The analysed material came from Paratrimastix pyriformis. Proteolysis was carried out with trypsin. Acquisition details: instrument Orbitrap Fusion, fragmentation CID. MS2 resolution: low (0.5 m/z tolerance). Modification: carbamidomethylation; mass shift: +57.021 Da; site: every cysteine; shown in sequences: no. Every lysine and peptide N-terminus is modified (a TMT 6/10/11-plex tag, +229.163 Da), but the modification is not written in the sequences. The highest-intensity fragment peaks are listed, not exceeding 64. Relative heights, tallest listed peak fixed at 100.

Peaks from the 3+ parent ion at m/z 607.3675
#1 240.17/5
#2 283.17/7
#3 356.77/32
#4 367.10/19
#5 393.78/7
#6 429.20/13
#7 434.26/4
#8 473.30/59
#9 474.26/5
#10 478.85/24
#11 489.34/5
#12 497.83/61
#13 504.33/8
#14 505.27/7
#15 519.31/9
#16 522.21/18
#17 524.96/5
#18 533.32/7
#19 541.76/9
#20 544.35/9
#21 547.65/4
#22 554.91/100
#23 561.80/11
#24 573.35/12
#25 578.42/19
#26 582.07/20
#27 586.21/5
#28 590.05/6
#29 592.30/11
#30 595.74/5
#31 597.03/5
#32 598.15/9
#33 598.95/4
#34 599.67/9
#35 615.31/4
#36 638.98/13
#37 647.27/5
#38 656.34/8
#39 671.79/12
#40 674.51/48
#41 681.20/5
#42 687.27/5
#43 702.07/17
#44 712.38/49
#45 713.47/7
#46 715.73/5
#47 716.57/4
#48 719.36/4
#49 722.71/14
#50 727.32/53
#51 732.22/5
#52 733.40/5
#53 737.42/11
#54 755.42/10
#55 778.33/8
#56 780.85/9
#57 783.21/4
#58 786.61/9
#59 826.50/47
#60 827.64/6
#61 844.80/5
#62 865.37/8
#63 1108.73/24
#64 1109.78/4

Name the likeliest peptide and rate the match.
VMPVVAPNAPAAPK 99%

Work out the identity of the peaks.
* 356.77 = y5 2+
* 473.30 = y2
* 474.26 = y2 iso1
* 497.83 = y8 2+
* 519.31 = b8 2+
* 533.32 = y9 2+
* 544.35 = y3
* 554.91 = b9 2+
* 615.31 = y4
* 638.98 = b11 2+
* 656.34 = b4
* 674.51 = b12 2+
* 712.38 = y5
* 713.47 = y5 iso1
* 722.71 = b13 2+
* 737.42 = b5-H2O
* 755.42 = b5
* 826.50 = b6
* 827.64 = b6 iso1
* 1108.73 = b9
* 1109.78 = b9 iso1

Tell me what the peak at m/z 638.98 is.
m/z 638.98 is b11 2+: the first 11 residues (VMPVVAPNAPA), charge 2+.

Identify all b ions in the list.
b4, b5, b6, b8, b9, b11, b12 and b13.